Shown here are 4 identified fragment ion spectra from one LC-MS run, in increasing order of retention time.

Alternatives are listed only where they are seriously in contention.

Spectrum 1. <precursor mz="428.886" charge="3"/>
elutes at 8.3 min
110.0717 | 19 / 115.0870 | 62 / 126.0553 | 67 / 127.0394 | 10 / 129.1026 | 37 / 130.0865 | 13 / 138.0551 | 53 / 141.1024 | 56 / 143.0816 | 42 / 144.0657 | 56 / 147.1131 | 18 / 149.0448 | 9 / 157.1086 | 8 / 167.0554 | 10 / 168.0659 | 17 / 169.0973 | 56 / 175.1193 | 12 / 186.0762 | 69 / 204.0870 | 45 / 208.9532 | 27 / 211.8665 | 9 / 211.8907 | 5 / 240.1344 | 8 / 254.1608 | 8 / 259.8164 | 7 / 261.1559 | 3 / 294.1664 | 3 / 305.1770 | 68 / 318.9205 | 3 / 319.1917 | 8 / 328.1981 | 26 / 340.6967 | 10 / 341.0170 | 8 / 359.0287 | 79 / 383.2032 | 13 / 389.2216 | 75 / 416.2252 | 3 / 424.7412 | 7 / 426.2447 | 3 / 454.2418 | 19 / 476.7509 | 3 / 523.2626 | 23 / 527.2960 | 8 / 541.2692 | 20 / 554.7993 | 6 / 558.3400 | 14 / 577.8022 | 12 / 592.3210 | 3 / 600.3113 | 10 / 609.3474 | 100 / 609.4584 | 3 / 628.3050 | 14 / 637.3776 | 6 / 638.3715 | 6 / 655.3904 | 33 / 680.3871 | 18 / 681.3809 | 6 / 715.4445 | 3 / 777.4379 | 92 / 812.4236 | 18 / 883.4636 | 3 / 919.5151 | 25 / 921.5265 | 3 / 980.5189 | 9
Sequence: AAPAPT[+365.1322]HVR
Assignment confidence: 90%
Bond coverage: 5 of 8 | Neutral mass: 1283.636 Da
Ion assignments:
* 609.3474 = y5
* 777.4379 = y7
* 389.2216 = y7^2
* 186.0762 = oxonium HexNAc-H2O
* 305.1770 = y5^2
* 115.0870 = a2
* 169.0973 = AP internal
* 144.0657 = oxonium HexNAc fragment
* 141.1024 = AP-28 internal
* 138.0551 = oxonium HexNAc fragment
* 204.0870 = oxonium HexNAc
* 143.0816 = b2
* 919.5151 = Y0
* 110.0717 = H immonium
* 680.3871 = y6
* 168.0659 = oxonium HexNAc-2H2O
* 175.1193 = y1
* 340.6967 = y6^2
* 240.1344 = b3
* 157.1086 = y1-18
* 424.7412 = y8^2
* 259.8164 = y7^3
* 416.2252 = y8-17^2
* 592.3210 = y5-17

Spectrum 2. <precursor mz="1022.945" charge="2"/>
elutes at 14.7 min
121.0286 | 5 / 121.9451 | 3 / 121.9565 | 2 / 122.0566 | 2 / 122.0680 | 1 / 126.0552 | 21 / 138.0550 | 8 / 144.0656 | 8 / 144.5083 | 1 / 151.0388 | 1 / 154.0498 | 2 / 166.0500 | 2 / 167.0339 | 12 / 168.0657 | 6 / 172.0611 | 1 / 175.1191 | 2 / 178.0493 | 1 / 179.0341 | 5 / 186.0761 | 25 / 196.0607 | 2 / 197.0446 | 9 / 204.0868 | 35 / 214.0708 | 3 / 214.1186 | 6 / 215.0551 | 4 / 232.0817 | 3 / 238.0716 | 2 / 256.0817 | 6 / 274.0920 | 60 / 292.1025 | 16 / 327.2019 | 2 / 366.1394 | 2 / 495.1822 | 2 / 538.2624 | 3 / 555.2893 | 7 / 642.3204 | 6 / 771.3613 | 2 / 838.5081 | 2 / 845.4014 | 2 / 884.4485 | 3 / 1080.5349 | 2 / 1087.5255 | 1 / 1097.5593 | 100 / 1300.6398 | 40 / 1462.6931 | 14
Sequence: VNLES[+947.3230]PGPER
Assignment confidence: 90%
Bond coverage: 5 of 9 | Neutral mass: 2043.875 Da
Ion assignments:
* 1097.5593 = Y0
* 274.0920 = oxonium NeuAc-H2O
* 1300.6398 = Y1
* 204.0868 = oxonium HexNAc
* 186.0761 = oxonium HexNAc-H2O
* 292.1025 = oxonium NeuAc
* 138.0550 = oxonium HexNAc fragment
* 144.0656 = oxonium HexNAc fragment
* 555.2893 = y5
* 168.0657 = oxonium HexNAc-2H2O
* 642.3204 = y6
* 214.1186 = b2
* 884.4485 = y8
* 538.2624 = y5-17
* 366.1394 = oxonium HexHexNAc
* 771.3613 = y7
* 175.1191 = y1
* 327.2019 = b3

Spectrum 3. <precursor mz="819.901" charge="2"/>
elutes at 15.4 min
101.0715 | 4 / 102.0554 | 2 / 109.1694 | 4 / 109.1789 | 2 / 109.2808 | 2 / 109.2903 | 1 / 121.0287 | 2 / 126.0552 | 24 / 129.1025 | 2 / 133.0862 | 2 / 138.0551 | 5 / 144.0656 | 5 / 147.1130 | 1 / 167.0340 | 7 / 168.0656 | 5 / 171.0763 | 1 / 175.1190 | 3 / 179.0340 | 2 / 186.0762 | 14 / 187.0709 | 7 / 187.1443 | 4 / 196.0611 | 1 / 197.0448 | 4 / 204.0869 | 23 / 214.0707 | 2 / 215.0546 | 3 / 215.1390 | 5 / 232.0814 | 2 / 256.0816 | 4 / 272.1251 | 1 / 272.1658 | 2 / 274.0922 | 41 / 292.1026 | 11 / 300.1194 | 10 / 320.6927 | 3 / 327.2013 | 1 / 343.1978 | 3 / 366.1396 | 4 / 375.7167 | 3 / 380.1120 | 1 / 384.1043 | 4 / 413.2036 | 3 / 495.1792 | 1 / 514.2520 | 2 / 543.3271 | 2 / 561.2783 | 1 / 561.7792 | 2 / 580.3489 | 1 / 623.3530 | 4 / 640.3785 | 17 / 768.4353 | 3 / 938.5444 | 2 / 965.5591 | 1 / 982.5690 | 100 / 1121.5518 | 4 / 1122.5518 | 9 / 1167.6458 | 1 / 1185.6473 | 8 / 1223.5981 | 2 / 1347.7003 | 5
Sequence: TLQPPSALR with O-linked sugar of composition HexNAc1Hex1NeuAc1 (+656.228 Da) (unlocalised)
Assignment confidence: 90%
Neutral mass: 1637.787 Da
Ion assignments:
* 982.5690 = Y0
* 274.0922 = oxonium NeuAc-H2O
* 204.0869 = oxonium HexNAc
* 640.3785 = y6
* 186.0762 = oxonium HexNAc-H2O
* 292.1026 = oxonium NeuAc
* 1185.6473 = Y1
* 138.0551 = oxonium HexNAc fragment
* 215.1390 = b2
* 168.0656 = oxonium HexNAc-2H2O
* 144.0656 = oxonium HexNAc fragment
* 187.1443 = a2
* 101.0715 = Q immonium
* 366.1396 = oxonium HexHexNAc
* 623.3530 = y6-17
* 768.4353 = y7
* 175.1190 = y1
* 375.7167 = y7-18^2
* 343.1978 = b3
* 320.6927 = y6^2
* 543.3271 = y5
* 272.1658 = y5^2

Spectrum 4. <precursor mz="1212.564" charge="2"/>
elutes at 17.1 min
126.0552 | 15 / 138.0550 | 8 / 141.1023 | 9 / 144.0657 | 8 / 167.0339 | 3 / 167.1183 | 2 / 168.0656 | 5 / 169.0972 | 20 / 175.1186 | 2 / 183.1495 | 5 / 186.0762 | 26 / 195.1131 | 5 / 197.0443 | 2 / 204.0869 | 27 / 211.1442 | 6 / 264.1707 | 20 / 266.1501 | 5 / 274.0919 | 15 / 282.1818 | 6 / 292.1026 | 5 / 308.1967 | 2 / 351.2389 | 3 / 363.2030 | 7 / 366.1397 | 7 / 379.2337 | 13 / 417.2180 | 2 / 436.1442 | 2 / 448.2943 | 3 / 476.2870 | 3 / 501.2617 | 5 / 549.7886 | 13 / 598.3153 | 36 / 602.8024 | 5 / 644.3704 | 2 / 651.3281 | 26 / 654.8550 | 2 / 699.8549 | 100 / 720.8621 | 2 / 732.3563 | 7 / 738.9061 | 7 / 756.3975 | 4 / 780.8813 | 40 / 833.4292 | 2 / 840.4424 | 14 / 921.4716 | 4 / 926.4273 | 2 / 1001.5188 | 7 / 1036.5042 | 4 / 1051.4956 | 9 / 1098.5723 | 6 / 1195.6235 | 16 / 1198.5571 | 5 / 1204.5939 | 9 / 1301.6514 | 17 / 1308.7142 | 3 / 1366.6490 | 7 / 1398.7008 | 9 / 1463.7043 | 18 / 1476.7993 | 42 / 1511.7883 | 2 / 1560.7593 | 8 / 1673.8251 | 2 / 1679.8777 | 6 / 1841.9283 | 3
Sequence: APLPPPAPS[+947.3230]QFQAR
Assignment confidence: 90%
Bond coverage: 6 of 13 | Neutral mass: 2423.113 Da
Ion assignments:
* 1476.7993 = Y0
* 598.3153 = y11^2
* 204.0869 = oxonium HexNAc
* 186.0762 = oxonium HexNAc-H2O
* 169.0972 = b2
* 264.1707 = b3-18
* 1195.6235 = y11
* 274.0919 = oxonium NeuAc-H2O
* 840.4424 = Y1^2
* 549.7886 = y10^2
* 379.2337 = b4
* 141.1023 = a2
* 144.0657 = oxonium HexNAc fragment
* 138.0550 = oxonium HexNAc fragment
* 1001.5188 = y9
* 363.2030 = PPPA internal
* 366.1397 = oxonium HexHexNAc
* 738.9061 = Y0^2
* 211.1442 = PL internal
* 282.1818 = b3
* 1679.8777 = Y1
* 1098.5723 = y10
* 168.0656 = oxonium HexNAc-2H2O
* 266.1501 = PPA internal
* 501.2617 = y9^2
* 183.1495 = PL-28 internal
* 292.1026 = oxonium NeuAc
* 195.1131 = PP internal
* 351.2389 = a4
* 1308.7142 = y12
* 476.2870 = b5
* 448.2943 = a5
* 175.1186 = y1
* 833.4292 = y7
* 167.1183 = PP-28 internal
* 644.3704 = b7
* 417.2180 = y7^2
* 308.1967 = PLP internal
* 654.8550 = y12^2

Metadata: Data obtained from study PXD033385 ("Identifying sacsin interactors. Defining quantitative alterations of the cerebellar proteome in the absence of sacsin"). The study's record names Homo sapiens and Mus musculus. Conditions of this sample: strain: SH-SY5Y; material: SH-SY5Y cells differentiated into neurons; genotype: SACS knockout; treatment: anti-sacsin immunoprecipitation; extract: sacsin immunoprecipitation eluate; method: Q Exactive HF. Proteolysis: trypsin. Fragmentation was done with HCD.